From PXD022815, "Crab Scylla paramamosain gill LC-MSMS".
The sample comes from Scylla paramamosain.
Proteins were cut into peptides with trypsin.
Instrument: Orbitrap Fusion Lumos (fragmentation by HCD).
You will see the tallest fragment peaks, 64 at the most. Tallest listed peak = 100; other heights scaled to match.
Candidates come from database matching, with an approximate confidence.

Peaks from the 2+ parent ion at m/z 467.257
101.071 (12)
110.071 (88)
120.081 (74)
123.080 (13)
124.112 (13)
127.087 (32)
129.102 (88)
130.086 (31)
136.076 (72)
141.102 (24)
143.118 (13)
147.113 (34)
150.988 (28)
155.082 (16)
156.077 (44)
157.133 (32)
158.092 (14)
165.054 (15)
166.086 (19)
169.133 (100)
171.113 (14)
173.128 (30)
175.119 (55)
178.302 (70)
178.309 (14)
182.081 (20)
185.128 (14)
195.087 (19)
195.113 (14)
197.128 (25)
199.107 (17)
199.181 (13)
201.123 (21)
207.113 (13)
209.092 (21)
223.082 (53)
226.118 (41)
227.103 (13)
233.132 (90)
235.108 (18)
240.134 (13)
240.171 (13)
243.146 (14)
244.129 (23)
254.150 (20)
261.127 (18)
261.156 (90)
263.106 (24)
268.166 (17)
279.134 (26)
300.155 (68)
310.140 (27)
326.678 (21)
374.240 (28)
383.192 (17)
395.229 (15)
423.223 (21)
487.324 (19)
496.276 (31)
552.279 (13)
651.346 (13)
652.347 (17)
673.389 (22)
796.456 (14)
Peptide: M(+15.99)LADLINK
P(correct): 99%
Also possible: none
PTMs: oxidation on M1
Elemental formula: C40H72N10O13S
Calculated mass: 932.5001 Da
Explained intensity: 28%
Bond coverage: 5 of 7
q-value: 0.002
From protein: Uncharacterized protein (D2DT08)
Location: 29-36
Protein's organism: Scylla paramamosain
Matched peaks:
mz,ion
147.113,y1
261.156,y2
374.240,y3
487.324,y4
673.389,y6
261.127,b2
129.102,y1-H2O
130.086,y1-NH3
243.146,y2-H2O
244.129,y2-NH3
197.128,b2-CH4SO
268.166,b3-CH4SO
383.192,b4-CH4SO
496.276,b5-CH4SO
233.132,a2